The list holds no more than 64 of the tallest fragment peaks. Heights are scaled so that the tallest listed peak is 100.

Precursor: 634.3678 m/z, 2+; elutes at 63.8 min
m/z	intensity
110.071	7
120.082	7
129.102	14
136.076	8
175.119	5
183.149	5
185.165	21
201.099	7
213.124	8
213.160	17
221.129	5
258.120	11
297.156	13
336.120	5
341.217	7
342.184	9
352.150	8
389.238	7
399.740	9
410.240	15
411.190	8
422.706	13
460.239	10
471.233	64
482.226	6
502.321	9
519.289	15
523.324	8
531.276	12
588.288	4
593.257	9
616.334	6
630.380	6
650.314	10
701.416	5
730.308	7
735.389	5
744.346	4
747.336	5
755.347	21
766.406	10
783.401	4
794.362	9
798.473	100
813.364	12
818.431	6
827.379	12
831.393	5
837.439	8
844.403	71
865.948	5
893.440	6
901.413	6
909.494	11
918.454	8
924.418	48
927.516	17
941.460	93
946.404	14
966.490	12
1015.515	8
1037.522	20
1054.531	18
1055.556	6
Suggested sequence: LVQEPAQIIEK
Posterior probability: 99%
Chemical formula: C57H98N14O18
Calculated monoisotopic mass: 1266.7184 Da
Mass error: +2.1 ppm
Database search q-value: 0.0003
Protein: Titin (Ttn, A2ASS6)
Observed mass: 1266.721 Da
Specificity: one end was not made by the enzyme
Order not shown by the fragments: L1-V2, I9-K11
Labelled peaks: 129.102 (y1-H2O); 185.165 (a2); 213.160 (b2); 297.156 (internal PAQ); 341.217 (b3); 389.238 (y3); 399.740 (y7++); 410.240 (internal PAQI); 502.321 (y4); 519.289 (y9-H2O++); 523.324 (internal PAQII); 630.380 (y5); 701.416 (y6); 766.406 (b7); 798.473 (y7); 909.494 (y8-H2O); 927.516 (y8)

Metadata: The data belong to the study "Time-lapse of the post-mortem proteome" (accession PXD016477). Sample species: Mus musculus. Experimental condition: strain: CBB6F1; material: mandible (dentary); genotype: wild type; treatment: post-mortem at 21 °C; time: 24 h post-mortem. Cleavage enzyme: trypsin. Spectra were acquired on Q Exactive.